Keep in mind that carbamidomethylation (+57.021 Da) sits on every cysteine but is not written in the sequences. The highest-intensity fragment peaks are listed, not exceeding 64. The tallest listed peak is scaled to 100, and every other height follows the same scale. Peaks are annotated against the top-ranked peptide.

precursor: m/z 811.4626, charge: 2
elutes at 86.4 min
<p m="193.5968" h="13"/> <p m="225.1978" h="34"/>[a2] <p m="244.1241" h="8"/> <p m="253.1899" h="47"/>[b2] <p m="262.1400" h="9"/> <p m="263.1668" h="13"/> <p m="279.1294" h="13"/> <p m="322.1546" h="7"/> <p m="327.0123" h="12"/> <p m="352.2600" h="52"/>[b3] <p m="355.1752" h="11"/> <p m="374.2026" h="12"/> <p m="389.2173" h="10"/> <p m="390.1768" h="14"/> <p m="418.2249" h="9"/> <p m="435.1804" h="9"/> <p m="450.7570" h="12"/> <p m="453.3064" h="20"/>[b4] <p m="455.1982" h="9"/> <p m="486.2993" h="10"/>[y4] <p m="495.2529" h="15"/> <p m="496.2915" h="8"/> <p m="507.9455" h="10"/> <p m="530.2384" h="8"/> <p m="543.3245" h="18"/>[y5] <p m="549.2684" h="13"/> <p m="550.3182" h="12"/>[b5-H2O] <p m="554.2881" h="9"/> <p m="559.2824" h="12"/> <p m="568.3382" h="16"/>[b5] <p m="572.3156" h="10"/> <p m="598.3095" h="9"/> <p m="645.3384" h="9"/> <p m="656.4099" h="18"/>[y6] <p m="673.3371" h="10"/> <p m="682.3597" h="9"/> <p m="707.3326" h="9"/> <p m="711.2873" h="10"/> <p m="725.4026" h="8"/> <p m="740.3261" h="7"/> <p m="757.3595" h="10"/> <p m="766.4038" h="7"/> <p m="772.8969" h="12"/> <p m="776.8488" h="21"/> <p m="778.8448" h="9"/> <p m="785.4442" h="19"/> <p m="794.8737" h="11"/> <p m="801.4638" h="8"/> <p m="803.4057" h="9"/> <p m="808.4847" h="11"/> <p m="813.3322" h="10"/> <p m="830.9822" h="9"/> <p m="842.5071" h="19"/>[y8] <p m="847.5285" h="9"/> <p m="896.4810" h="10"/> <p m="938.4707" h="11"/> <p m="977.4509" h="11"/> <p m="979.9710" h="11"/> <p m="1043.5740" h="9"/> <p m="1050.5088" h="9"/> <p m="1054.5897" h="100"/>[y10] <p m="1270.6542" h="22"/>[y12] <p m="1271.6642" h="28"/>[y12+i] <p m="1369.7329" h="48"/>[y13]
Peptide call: (+26)-ILVTDPDSVLGPLTR (0.85) or other (0.15)
Calculated monoisotopic mass: 1620.9087 Da
Error: +1.2 ppm
Explained intensity: 46%
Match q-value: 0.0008
Precursor neutral mass: 1620.911 Da
Residues whose order the peaks leave open: I1-L2, P6-D7, S8-V9, P12-R15

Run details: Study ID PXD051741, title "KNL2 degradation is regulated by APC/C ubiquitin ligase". The origin of the sample is Arabidopsis thaliana. Experimental condition: extract: IgG bead affinity purification, in-gel tryptic digest. Proteolytic enzyme: trypsin. The experiment used maXis as its mass spectrometer.